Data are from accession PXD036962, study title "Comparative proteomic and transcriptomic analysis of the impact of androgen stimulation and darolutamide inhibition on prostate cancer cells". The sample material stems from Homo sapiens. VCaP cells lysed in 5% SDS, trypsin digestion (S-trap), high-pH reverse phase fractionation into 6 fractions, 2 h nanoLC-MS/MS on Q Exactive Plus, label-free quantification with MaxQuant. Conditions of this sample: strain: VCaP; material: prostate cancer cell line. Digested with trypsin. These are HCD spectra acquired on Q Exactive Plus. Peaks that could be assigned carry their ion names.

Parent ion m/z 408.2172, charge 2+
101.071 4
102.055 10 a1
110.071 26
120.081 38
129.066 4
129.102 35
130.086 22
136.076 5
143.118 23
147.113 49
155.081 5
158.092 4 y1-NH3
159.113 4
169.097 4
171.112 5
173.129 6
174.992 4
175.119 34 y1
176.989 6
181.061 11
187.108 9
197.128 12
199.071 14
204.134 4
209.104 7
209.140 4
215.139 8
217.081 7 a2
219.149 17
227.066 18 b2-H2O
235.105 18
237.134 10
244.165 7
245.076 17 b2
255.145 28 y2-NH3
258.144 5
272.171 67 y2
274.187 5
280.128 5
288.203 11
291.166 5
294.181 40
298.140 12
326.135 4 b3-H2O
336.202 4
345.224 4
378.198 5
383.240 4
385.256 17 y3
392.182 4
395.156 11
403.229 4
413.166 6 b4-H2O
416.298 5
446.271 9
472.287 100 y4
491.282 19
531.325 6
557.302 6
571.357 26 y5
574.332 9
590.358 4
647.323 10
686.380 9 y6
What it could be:
#1 EDVSIPR (0.99)
Elemental formula: C34H58N10O13
Bonds covered: 6 of 6
Source protein: Myomegalin (PDE4DIP, Q5VU43)